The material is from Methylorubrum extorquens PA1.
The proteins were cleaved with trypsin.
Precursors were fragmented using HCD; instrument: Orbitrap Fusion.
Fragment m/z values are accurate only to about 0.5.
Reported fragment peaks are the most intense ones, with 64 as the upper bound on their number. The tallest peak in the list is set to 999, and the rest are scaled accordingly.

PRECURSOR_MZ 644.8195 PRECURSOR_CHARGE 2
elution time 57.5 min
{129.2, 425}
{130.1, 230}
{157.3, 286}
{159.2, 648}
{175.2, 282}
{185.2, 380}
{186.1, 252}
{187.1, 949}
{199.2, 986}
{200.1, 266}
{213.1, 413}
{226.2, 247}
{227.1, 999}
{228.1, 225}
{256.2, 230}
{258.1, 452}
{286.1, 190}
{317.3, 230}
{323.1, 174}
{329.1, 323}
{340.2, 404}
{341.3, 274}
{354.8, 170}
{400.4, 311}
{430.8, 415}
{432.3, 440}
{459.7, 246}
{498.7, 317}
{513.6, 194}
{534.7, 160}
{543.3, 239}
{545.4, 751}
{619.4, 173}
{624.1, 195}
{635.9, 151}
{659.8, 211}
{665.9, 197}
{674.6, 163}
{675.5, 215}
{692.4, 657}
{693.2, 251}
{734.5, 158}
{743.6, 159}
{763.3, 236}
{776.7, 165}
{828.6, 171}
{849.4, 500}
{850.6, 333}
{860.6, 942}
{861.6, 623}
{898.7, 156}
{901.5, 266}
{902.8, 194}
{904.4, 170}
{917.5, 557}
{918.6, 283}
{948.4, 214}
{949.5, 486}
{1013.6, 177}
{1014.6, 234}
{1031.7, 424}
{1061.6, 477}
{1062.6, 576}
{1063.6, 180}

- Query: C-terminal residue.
  The residue is arginine (R).

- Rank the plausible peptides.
  DAANGPAFLDAAR (0.99)

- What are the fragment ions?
  157.3 is y1-18 | 159.2 is a2 | 175.2 is y1 | 187.1 is b2 | 258.1 is b3 | 317.3 is y3 | 430.8 is y8^2 | 432.3 is y4 | 545.4 is y5 | 635.9 is precursor-18^2 | 692.4 is y6 | 693.2 is y6 isotope | 763.3 is y7 | 860.6 is y8 | 861.6 is y8 isotope | 917.5 is y9 | 918.6 is y9 isotope | 1013.6 is y10-18 | 1014.6 is y10-17 | 1031.7 is y10

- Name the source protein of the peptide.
  exopolyphosphatase (ppx, A0AAX3WMN5), residues 110 to 122; number of other genes with the same peptide: 2.